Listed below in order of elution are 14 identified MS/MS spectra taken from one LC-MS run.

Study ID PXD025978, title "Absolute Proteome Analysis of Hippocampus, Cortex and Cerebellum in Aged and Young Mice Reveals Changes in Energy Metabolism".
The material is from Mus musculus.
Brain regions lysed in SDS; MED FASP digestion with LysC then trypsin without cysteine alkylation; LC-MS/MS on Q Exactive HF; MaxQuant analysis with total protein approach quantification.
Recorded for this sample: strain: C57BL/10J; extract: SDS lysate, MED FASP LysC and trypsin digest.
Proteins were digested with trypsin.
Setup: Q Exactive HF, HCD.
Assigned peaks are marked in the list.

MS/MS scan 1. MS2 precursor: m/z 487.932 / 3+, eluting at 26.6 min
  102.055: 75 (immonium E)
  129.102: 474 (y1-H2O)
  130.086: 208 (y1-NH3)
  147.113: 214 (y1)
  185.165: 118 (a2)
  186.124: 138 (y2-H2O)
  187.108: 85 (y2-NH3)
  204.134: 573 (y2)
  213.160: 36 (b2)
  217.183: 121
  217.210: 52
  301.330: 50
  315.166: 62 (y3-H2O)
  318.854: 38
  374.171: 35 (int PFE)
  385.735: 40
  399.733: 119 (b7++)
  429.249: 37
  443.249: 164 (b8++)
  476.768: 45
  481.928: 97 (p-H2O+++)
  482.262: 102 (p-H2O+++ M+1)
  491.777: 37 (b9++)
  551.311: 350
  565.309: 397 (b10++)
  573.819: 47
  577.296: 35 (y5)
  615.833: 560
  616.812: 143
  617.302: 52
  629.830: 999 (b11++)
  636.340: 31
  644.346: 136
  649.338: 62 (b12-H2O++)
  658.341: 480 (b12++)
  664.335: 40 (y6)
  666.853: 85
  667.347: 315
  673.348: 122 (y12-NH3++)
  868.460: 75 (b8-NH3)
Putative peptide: VLGRRSESPFEGK
Posterior probability: 0.99

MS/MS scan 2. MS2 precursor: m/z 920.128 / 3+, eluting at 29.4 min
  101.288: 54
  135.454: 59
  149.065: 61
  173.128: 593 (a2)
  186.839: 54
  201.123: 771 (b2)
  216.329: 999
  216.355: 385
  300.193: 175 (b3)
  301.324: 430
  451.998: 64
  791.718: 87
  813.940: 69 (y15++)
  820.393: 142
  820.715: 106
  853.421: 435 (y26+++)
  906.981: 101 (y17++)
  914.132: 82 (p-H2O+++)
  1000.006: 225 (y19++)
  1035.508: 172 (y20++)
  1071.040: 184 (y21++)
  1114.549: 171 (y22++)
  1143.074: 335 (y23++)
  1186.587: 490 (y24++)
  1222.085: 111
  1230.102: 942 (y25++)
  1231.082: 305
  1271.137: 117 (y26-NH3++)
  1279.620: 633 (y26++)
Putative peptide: TVVSSGSAAGEGEVRPSTPQRQASNASK
Posterior probability: 0.90

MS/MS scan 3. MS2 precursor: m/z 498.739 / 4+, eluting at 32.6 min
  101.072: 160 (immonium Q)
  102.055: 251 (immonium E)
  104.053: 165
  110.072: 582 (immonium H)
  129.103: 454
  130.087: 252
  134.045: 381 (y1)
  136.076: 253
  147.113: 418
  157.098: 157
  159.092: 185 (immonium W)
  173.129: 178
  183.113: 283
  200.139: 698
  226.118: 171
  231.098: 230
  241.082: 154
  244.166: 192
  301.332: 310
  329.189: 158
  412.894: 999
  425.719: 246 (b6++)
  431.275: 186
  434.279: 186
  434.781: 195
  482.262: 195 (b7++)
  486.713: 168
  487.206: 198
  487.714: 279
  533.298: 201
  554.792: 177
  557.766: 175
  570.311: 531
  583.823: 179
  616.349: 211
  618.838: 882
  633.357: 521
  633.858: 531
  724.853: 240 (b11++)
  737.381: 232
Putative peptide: IERWHQLQNENHVSSD
Posterior probability: 0.90

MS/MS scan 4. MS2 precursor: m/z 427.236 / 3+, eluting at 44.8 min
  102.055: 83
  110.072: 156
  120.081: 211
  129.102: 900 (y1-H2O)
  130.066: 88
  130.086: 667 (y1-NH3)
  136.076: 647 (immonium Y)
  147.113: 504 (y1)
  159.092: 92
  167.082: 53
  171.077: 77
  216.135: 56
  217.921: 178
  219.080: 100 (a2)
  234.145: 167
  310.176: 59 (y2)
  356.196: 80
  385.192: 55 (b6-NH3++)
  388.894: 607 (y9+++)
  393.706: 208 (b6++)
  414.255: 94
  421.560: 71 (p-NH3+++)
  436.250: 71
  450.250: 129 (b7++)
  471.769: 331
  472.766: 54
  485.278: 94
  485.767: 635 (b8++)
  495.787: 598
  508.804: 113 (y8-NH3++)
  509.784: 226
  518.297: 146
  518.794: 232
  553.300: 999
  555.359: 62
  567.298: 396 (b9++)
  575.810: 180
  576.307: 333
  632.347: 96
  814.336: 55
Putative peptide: DMRNLRLAYK
Posterior probability: 0.90

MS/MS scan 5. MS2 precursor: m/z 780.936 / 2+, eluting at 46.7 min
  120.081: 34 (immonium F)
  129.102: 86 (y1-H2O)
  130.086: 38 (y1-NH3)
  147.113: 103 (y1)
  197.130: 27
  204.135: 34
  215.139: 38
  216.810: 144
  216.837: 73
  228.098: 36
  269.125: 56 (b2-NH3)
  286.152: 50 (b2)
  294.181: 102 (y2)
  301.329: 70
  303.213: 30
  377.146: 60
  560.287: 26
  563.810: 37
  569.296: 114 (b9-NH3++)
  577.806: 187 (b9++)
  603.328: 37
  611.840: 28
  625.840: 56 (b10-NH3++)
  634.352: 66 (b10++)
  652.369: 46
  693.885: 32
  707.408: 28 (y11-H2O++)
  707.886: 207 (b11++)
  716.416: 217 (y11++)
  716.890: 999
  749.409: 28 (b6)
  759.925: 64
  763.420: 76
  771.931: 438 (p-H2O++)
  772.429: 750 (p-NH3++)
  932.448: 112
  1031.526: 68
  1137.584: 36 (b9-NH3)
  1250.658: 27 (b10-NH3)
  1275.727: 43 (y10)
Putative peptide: ERIGHRYIEIFK
Posterior probability: 0.99

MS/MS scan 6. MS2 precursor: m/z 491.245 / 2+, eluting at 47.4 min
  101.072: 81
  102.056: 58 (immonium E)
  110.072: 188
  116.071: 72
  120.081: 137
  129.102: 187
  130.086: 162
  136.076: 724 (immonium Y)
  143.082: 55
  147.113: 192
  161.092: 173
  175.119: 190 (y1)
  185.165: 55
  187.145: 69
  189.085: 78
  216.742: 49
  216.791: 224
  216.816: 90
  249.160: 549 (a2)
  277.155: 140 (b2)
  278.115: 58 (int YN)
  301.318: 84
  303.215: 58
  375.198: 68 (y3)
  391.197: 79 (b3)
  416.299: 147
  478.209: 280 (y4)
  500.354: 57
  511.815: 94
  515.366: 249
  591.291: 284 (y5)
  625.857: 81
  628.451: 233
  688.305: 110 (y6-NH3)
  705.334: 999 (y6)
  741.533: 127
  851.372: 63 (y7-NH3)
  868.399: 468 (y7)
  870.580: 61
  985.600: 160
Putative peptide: IYNLCAER
Posterior probability: 0.99
Probable second peptide in the scan: TSGNQDEILVIRK [z=3] - y1 147.11, b2 189.09, y2 303.22, y3 416.30, y4 515.37, y5 628.45, y6 741.53, y7 870.58, y8 985.60

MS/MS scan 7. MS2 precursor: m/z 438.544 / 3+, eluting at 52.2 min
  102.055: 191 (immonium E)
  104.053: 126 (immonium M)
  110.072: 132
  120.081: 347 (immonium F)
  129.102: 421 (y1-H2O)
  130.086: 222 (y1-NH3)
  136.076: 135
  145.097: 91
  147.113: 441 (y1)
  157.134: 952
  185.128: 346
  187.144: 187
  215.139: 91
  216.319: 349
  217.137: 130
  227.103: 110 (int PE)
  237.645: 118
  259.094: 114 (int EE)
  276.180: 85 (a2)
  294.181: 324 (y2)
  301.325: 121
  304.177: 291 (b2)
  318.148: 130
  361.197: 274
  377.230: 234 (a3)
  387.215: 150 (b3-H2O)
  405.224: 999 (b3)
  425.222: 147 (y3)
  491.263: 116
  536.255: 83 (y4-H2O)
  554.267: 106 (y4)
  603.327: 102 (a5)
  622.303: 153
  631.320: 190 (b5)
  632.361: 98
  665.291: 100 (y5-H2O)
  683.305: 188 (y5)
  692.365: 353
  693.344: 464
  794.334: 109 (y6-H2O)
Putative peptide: RFTPEEEMFK
Posterior probability: 0.99

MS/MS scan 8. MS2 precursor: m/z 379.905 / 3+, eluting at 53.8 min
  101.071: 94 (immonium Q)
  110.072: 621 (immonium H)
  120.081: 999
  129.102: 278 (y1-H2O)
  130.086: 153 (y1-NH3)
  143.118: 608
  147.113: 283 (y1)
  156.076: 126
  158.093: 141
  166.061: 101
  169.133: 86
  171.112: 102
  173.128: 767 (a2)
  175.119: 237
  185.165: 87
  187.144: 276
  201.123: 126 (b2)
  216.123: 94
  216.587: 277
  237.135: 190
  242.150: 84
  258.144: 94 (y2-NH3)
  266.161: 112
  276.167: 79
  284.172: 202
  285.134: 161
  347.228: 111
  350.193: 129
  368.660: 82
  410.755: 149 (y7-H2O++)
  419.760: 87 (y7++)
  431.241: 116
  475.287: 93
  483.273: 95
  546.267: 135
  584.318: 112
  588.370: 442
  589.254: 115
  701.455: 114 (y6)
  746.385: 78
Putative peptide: SLVHTVLLQK
Posterior probability: 0.90

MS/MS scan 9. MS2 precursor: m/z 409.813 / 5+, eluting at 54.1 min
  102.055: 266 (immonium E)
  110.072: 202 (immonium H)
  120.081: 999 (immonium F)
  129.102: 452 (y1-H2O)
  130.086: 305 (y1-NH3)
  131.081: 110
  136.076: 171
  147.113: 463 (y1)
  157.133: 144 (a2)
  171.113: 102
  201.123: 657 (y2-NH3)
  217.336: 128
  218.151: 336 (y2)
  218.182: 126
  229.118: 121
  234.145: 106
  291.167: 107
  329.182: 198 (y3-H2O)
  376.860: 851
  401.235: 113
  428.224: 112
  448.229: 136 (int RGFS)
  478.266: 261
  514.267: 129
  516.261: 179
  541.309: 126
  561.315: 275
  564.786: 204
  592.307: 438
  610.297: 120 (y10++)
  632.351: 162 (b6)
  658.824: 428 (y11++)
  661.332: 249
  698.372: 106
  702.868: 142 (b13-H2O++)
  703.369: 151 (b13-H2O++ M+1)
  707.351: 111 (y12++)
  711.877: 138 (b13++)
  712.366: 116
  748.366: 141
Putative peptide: AIRGFSPPHRICSFEEAK
Posterior probability: 0.90

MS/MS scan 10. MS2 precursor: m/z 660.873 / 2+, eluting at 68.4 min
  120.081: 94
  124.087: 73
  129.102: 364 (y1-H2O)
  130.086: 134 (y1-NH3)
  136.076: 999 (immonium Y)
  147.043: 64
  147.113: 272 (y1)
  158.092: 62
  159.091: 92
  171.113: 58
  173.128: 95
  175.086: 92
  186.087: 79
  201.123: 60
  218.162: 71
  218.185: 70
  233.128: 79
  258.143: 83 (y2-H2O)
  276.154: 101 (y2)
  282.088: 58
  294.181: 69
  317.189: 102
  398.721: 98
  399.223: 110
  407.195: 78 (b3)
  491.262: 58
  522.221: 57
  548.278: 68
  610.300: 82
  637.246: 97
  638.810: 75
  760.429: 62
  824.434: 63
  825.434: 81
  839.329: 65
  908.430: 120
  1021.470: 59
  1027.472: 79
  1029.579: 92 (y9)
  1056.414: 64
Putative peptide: YKDEILVALEK
Posterior probability: 0.90

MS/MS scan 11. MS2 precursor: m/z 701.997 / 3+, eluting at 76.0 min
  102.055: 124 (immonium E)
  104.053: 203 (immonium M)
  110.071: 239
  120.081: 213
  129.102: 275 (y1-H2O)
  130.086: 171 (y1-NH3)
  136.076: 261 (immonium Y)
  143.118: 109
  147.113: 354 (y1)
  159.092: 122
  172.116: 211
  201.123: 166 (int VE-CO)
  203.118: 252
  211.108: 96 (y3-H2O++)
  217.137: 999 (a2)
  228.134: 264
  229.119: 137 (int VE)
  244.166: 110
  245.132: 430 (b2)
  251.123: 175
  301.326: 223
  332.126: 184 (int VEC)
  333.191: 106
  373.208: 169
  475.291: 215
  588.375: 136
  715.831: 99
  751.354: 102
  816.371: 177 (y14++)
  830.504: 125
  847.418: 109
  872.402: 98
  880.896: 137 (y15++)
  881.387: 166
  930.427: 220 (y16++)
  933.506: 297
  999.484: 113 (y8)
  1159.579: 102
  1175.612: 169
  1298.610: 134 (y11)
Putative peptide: MIVECVMNNATCTRVYEK
Posterior probability: 0.90

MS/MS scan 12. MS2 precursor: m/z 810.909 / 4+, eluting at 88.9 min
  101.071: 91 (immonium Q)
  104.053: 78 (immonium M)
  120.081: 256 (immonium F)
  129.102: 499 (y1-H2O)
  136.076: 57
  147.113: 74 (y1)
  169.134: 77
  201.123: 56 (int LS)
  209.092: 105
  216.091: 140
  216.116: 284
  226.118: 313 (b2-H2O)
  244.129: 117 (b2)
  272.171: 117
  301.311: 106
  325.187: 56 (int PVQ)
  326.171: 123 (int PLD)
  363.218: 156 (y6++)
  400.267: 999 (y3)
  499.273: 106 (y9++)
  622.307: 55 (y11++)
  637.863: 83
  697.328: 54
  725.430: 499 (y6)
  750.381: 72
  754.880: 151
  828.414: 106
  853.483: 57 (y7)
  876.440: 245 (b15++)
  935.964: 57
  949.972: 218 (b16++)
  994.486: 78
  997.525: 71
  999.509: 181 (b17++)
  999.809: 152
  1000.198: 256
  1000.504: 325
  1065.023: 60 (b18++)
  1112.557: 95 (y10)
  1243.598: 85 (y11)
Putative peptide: DKPVQIRPWNLSDSDFVMDGSQPLDPRK
Posterior probability: 0.90

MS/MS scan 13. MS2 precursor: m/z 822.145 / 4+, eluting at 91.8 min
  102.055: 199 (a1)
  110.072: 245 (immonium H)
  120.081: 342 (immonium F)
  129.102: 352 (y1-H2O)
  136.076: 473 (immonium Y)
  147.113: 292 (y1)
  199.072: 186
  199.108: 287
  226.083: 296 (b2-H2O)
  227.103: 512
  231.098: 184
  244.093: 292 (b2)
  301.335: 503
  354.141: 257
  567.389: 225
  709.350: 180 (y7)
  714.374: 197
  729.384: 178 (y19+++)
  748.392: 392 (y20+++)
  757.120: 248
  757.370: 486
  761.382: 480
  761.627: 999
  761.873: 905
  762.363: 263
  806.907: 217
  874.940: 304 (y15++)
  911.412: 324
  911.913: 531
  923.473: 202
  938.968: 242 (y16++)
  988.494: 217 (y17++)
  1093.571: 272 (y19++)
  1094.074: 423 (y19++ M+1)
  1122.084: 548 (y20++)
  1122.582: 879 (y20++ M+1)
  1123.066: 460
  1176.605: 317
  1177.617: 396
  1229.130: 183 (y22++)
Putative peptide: ENPETEEDVGPIVQHIYELRNNGPSSFSK
Posterior probability: 0.90

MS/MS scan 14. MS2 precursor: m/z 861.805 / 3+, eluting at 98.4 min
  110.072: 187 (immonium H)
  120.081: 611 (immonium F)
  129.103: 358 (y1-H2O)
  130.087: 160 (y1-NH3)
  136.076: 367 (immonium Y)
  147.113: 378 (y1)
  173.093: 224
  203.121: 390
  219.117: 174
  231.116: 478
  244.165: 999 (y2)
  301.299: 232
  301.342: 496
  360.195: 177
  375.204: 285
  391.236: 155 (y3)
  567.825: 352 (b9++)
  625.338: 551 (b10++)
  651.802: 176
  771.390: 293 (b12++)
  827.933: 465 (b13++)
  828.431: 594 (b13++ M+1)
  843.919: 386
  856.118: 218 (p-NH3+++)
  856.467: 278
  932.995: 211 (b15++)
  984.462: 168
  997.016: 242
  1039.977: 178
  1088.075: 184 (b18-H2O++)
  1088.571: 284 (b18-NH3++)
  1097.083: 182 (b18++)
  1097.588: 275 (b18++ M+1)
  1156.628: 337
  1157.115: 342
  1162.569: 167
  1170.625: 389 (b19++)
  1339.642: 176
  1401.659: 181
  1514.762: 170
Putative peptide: RETRILHIDDYELPLQLSFPK
Posterior probability: 0.90